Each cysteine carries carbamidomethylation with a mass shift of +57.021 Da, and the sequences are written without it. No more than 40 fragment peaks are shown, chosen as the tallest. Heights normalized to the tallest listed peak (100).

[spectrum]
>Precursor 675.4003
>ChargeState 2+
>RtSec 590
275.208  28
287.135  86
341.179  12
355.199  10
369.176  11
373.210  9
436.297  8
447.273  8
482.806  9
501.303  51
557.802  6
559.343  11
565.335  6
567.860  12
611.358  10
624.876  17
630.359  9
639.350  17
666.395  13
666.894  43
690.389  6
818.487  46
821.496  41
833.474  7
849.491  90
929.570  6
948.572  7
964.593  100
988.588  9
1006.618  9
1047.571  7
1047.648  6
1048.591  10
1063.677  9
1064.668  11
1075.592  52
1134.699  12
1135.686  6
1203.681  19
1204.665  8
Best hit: TNAVPRPIPEKK - 0.99
Modified residues: none | Calculated mass: 1348.7827 Da | Error: +2.5 ppm
Identified fragments: 275.21 = y2 | 501.30 = y4 | 964.59 = y8 | 482.81 = y8++ | 1063.68 = y9 | 1134.70 = y10 | 567.86 = y10++ | 624.88 = y11++ | 287.14 = b3 | 639.35 = b6 | 849.49 = b8 | 1075.59 = b10 | 1203.68 = b11 | 559.34 = y10-NH3++ | 369.18 = b4-NH3 | 611.36 = a6 | 821.50 = a8 | 666.40 = parent-H2O++ | 666.89 = parent-NH3++ | 355.20 = internal PEK | 565.34 = internal PIPEK | 690.39 = internal PRPIPE

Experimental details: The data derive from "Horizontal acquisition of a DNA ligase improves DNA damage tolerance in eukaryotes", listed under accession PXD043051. Sampled organism(s): Adineta vaga. Conditions of this sample: material: whole animal soluble protein extract. Enzymatic digestion was performed using trypsin. MS instrument: timsTOF Pro.